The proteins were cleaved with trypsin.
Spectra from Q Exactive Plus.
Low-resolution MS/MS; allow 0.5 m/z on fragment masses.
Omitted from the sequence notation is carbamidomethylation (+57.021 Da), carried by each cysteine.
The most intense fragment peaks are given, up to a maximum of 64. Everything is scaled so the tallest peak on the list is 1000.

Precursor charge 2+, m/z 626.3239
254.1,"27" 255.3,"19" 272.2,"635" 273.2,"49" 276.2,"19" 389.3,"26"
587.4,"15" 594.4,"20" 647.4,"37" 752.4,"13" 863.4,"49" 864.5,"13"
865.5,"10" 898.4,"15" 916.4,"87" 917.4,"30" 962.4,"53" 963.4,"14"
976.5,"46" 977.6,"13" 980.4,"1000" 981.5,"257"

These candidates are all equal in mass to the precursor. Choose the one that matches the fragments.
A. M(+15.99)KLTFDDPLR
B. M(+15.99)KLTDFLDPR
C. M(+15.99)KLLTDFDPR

It's B: M(+15.99)KLTDFLDPR. How many b and y ions does each candidate match? 5 for A, 9 for B and 7 for C.

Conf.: very high
Peaks accounted for: 254.1 -> y2-H2O; 272.2 -> y2; 276.2 -> b2; 389.3 -> b3; 647.4 -> y5; 752.4 -> b6; 863.4 -> y7; 864.5 -> y7 M+1; 962.4 -> b8-H2O; 976.5 -> y8; 977.6 -> y8 M+1; 980.4 -> b8; 981.5 -> b8 M+1